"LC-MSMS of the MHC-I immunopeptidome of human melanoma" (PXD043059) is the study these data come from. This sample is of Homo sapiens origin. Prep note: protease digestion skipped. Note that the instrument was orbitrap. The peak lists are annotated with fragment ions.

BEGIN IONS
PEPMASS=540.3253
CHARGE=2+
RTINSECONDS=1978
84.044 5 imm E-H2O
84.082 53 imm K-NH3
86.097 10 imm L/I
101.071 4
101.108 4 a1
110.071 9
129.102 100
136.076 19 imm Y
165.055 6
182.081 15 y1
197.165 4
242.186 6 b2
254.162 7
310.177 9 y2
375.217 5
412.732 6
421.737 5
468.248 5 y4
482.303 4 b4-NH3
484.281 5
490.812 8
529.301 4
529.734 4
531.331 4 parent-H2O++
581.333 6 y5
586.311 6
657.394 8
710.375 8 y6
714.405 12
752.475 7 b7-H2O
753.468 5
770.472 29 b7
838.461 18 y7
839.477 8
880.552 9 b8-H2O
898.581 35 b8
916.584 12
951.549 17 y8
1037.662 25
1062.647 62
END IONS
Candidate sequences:
#1 KLKELGTKY - 0.99
Molecular formula: C50H86N12O14; Monoisotopic mass: 1078.6386 Da; Explained intensity: 46%; Bonds covered: 7 of 8; Protein: 3'-5' exoribonuclease 1 (ERI1, Q8IV48); Protein positions: 215-223; Protein's organism: Homo sapiens; Neutral mass: 1078.636 Da